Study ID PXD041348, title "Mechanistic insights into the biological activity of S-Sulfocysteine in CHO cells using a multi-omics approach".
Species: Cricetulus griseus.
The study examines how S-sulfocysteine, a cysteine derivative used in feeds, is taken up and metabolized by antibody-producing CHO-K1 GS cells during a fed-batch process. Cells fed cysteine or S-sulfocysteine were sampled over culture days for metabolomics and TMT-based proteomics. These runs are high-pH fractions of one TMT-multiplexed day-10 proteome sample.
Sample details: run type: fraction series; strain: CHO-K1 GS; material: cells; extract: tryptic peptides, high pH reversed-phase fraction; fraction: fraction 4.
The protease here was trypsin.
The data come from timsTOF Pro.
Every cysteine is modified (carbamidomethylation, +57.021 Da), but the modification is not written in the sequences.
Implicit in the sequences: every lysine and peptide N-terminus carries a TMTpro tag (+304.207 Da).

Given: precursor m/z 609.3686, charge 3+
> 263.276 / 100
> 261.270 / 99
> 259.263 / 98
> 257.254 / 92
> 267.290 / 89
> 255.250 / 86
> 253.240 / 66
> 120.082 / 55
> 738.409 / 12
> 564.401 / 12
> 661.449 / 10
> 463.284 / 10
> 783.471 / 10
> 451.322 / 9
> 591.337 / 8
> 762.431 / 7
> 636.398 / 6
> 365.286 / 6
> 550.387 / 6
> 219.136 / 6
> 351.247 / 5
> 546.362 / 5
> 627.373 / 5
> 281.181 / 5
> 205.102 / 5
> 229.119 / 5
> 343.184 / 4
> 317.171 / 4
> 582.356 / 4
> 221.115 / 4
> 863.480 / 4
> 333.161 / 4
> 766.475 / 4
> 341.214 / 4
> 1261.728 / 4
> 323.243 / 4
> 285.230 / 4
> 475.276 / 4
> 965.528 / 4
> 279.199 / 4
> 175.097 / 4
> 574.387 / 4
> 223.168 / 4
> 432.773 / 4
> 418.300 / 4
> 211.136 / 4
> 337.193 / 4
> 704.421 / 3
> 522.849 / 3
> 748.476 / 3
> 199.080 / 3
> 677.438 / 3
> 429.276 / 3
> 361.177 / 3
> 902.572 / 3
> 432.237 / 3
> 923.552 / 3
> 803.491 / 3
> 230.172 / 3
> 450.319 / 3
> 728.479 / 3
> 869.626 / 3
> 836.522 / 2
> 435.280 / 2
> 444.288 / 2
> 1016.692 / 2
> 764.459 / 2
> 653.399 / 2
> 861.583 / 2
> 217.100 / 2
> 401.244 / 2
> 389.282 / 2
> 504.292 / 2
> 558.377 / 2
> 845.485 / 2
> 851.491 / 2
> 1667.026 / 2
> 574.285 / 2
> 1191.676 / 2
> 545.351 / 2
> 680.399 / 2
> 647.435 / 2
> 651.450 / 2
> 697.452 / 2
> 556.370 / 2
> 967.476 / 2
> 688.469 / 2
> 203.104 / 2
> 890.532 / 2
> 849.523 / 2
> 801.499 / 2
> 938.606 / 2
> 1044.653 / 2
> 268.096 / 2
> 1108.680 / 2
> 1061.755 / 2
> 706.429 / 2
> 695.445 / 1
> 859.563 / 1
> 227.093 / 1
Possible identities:
1) SAFQINLSPLK | high
Mods: only the fixed ones | Monoisotopic mass: 1825.0959 Da | Error: -6.5 ppm | Backbone bonds with an ion: 8 of 10 | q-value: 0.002 | Stretches of unproven order: S1-A2, F3-Q4
Ions assigned: imm F (120.082), a2 (435.280), y1 (451.322), b2 (463.284), y2 (564.401), a3 (582.356), y3 (661.449), b4 (738.409), y4 (748.476), b5 (851.491), y5 (861.583), b6 (965.528)
Looks chimeric with: IQTDTVVAMLK (3+, m/z 609.70): y3 (695.445), b4 (762.431), y4 (766.475), b5 (863.480)